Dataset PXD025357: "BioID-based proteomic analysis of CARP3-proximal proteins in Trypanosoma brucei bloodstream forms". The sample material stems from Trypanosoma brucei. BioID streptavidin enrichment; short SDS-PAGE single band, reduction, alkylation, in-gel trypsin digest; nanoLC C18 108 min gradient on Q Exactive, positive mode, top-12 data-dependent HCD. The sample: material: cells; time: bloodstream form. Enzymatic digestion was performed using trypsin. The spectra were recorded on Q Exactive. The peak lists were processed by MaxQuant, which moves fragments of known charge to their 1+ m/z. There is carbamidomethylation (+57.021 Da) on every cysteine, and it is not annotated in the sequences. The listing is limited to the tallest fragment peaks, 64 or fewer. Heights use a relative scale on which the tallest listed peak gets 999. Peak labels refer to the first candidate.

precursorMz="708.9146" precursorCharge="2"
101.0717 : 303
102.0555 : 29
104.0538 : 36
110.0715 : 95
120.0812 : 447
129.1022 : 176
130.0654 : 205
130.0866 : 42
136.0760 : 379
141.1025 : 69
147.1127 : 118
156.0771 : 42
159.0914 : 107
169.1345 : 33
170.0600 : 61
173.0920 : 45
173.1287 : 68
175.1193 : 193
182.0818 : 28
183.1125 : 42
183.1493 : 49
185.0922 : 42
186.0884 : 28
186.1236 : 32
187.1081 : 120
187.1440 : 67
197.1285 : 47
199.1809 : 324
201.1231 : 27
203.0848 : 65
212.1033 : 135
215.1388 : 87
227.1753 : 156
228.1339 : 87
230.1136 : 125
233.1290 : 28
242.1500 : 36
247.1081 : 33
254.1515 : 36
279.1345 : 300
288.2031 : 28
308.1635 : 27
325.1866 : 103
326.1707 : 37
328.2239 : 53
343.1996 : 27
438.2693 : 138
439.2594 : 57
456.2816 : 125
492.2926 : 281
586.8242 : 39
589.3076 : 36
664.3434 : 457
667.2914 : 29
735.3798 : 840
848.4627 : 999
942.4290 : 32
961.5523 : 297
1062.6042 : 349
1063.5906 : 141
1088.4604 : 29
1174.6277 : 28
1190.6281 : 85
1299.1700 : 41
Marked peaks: y8 (848.4627) | y7 (735.3798) | y6 (664.3434) | Imm-F (120.0812) | y10 (1062.6042) | a2 (199.1809) | Imm-Q (101.0717) | y9 (961.5523) | y4 (492.2926) | y1 (175.1193) | b2 (227.1753) | b4-H2O (438.2693) | internal QT-H2O (212.1033) | b4 (456.2816) | internal QT (230.1136) | internal LQT-H2O (325.1866) | internal TL (215.1388) | internal TL-CO (187.1440) | b4-NH3 (439.2594) | internal TLL (328.2239) | internal TL-H2O (197.1285) | y11-H2O^2 (586.8242) | internal LQ (242.1500) | y5-H2O (589.3076) | internal LQT (343.1996)
Possible peptides:
* LLQTLLAGDVFAR - near certain, 99%
Formula: C65H109N17O18
Calculated monoisotopic mass: 1415.8136 Da
Precursor mass error: +0.7 ppm
Share of listed intensity explained: 66%
Cleavages seen: 8 of 12
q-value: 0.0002
From protein: CCR4-NOT transcription complex subunit 11 (Tb08.26N11.430, Q581Y6)
Protein positions: 282-294
Measured neutral mass: 1415.815 Da
Residues the ladder does not order: G8-D9, V10-A12